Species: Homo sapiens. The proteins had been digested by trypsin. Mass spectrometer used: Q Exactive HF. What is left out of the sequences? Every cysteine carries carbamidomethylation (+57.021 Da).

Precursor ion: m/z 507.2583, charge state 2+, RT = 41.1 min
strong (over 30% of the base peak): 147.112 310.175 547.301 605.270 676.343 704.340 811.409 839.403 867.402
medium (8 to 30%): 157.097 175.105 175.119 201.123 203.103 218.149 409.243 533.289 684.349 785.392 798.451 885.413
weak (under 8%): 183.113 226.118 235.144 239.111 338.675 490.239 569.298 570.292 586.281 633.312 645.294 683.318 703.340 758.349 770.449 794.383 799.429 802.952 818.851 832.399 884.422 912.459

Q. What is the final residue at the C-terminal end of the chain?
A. Residue: lysine (K).

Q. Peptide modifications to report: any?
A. No, nothing to report.

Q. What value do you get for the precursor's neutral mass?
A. A neutral mass of 1012.502 Da follows from (m/z − 1.00728) × 2.

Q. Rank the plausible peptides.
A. TTMRDVYK
Probability correct: 99%

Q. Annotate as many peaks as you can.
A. 147.11 is y1, 310.18 is y2, 409.24 is y3, 811.41 is y6, 912.46 is y7, 203.10 is b2, 490.24 is b4, 605.27 is b5, 704.34 is b6, 867.40 is b7, 794.38 is y6-NH3, 175.11 is a2, 676.34 is a6, 839.40 is a7

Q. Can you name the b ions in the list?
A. b2, b4, b5, b6 and b7.

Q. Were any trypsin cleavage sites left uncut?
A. 1 in total, after R4.

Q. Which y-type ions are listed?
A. y1, y2, y3, y6 and y7.